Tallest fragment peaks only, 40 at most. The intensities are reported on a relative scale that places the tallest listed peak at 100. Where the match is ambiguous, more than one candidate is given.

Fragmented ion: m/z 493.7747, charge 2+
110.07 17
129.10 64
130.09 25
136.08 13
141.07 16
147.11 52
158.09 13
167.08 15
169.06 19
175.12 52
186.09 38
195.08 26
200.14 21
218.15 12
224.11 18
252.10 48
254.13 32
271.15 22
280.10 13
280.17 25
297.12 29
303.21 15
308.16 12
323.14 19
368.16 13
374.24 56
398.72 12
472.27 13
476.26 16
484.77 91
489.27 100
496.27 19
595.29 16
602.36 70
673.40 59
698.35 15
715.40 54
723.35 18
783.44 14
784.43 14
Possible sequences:
* [+57.0215]-QQAIDAGVK (low)
Labelled peaks:
y1-H2O 129.10
y1-NH3 130.09
y1 147.11
a1 158.09
b1 186.09
b2-NH3 297.12
y3 303.21
b3-NH3 368.16
y4 374.24
parent-H2O(2+) 484.77
y5 489.27
b5-H2O 595.29
y6 602.36
y7 673.40
b7-H2O 723.35
y8-NH3 784.43

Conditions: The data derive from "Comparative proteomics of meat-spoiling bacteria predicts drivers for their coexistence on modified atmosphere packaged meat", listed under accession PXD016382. Sample conditions: material: bacterial cells; medium: meat simulation medium; time: exponential growth phase. Digestion was done with trypsin. Precursors were fragmented using HCD; instrument: Q Exactive HF-X.